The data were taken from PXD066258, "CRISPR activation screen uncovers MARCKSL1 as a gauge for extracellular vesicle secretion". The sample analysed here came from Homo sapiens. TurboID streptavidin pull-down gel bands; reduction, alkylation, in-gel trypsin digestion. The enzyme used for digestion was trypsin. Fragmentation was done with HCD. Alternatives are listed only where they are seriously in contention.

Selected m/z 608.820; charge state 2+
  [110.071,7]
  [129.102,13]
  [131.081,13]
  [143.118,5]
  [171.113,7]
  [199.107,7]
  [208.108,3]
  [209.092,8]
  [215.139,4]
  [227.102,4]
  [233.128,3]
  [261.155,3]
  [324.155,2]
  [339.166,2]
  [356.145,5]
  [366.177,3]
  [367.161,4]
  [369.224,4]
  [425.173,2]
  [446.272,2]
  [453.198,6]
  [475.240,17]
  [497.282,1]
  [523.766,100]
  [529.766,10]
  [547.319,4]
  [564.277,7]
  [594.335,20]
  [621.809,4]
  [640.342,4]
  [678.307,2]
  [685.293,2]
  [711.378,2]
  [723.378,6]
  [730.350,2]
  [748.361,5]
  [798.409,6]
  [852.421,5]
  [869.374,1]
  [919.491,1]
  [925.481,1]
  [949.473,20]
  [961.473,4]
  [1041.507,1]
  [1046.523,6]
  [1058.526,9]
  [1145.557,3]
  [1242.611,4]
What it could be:
#1 GIPPEEPGAPPR (prob. 99%)
Mods: none | Formula: C54H85N15O17 | Calculated monoisotopic mass: 1215.6248 Da | Intensity explained: 63% | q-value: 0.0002 | From protein: Protein PRRC2A (PRRC2A, P48634) | Residues: 936-947 | Protein's organism: Homo sapiens | Stretches of unproven order: G1-I2, G8-A9, P10-R12
Peak annotations: y3 at 369.224, y5 at 497.282, y6 at 594.335, y7 at 723.378, y8 at 852.421, y9 at 949.473, y9²⁺ at 475.240, y10 at 1046.523, y10²⁺ at 523.766, b2 at 171.113, a2 at 143.118, internal-PE-CO at 199.107, internal-PE-H2O at 209.092, internal-PE at 227.102, internal-PPE at 324.155, internal-PEE at 356.145, internal-PPEE at 453.198